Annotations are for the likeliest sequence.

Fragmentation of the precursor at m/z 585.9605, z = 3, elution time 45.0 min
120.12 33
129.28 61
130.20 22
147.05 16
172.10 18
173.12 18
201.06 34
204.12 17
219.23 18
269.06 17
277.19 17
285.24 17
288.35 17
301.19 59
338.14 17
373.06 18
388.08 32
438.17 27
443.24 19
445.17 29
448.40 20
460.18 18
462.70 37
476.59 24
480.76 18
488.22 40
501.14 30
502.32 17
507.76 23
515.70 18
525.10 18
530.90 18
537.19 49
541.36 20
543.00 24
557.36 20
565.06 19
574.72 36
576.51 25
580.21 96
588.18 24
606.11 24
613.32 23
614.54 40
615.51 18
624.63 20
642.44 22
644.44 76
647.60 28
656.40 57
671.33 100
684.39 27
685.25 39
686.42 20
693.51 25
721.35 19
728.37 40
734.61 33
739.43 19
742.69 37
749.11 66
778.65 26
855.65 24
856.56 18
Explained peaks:
147.05: y1 +K
388.08: y3 +QI
480.76: y8^2
537.19: y9^2 +L
606.11: y10^2 +H
476.59: b8^2
541.36: b9^2 +E
685.25: b12^2 +TEG
749.11: b13^2 +Q
438.17: y11^3 or b11^3
445.17: y4 or b4
656.40: y11^2 or b11^2
580.21: p-H2O^3
120.12: imm F
Proposed sequence: [Gln->pyro-Glu]-QGFETHLRETEGQIK (confident)
Modifications: cyclisation to pyroglutamate on the N-terminus
Calculated monoisotopic mass: 1754.8588 Da
Matched intensity: 28%
Bond coverage: 8 of 14
Taxon: Methylorubrum extorquens
Neutral mass: 1754.860 Da

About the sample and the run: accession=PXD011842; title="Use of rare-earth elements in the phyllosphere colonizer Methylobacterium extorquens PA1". The sample originates from Methylorubrum extorquens PA1. Sample details: strain: PA1; material: bacterial cells; setting: in planta (Arabidopsis thaliana phyllosphere). The protease here was trypsin. Fragmentation by HCD; spectra measured on Orbitrap Fusion. Fragment masses are of low resolution, good to about 0.5 m/z.